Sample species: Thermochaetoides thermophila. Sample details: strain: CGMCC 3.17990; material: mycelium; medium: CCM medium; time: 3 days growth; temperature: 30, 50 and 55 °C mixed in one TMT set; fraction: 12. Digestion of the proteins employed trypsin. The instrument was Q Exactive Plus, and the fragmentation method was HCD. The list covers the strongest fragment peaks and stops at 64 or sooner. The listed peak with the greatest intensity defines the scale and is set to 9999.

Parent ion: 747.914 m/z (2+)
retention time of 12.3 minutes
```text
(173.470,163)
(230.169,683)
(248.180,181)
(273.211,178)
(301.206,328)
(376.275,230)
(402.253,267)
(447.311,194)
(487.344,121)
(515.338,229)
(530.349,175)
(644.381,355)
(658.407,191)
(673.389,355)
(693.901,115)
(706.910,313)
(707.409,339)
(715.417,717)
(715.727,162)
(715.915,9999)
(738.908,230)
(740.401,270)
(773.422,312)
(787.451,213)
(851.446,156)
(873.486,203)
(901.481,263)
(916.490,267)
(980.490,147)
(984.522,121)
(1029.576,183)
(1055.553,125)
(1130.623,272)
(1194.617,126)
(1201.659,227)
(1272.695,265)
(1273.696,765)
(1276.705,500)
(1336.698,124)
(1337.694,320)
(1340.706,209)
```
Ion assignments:
y1 +K(+229.16): 376.275
y2 +A: 447.311
y5 +EQM(+15.99): 851.446
y6 +E: 980.490
y8 +TI: 1194.617
b1 +(+229.16)-A: 301.206
b2 +T: 402.253
b3 +I: 515.338
b4 +E: 644.381
b5 +E: 773.422
b6 +Q: 901.481
y3-CH4SO: 530.349
y4-CH4SO: 658.407
y5-CH4SO: 787.451
y6-CH4SO: 916.490
y7-CH4SO: 1029.576
y8-CH4SO: 1130.623
b7-CH4SO: 984.522
b8-CH4SO: 1055.553
a1: 273.211
a3: 487.344
a6: 873.486
precursor-CH4SO(2+): 715.915
precursor-H2O(2+): 738.908
cleaved tag: 230.169
Candidates:
* (+229.16)-ATIEEQM(+15.99)AK(+229.16), 99%
Mods: a TMT 6/10/11-plex tag on the N-terminus, oxidation on M7 and a TMT 6/10/11-plex tag on K9 | Intensity explained: 76% | Bond coverage: 8 of 8 | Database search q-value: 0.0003 | Neutral mass: 1493.813 Da